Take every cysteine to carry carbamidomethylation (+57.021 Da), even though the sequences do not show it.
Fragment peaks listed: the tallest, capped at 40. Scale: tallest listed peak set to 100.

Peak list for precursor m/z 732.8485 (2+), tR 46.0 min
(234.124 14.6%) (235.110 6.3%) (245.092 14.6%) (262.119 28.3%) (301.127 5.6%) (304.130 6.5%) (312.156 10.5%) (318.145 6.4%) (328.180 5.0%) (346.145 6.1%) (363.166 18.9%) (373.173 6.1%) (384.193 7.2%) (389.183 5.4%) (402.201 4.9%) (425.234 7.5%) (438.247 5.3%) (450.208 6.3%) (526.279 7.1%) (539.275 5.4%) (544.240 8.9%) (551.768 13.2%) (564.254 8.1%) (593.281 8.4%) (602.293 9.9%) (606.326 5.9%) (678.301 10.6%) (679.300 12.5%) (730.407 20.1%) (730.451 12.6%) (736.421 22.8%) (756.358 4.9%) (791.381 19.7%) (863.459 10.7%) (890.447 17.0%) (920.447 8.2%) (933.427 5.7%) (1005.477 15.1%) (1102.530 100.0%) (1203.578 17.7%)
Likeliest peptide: NFTPDVLNNMSGR (confidence 0.99)
Precursor mass error: -0.2 ppm | Matched intensity: 61% | Bond coverage: 8 of 12 | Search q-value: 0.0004
Peaks accounted for: 1102.530 [y10] | 262.119 [b2] | 791.381 [y7] | 363.166 [b3] | 1203.578 [y11] | 890.447 [y8] | 1005.477 [y9] | 234.124 [a2] | 245.092 [b2-17] | 551.768 [y10^2+] | 678.301 [y6] | 312.156 [PDV internal] | 602.293 [y11^2+] | 593.281 [y11-18^2+] | 564.254 [y5] | 450.208 [y4]

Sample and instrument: Origin (species): Arabidopsis thaliana. Experimental condition: extract: IgG bead affinity purification, in-gel tryptic digest. The sample was digested using trypsin. MS/MS acquired on maXis.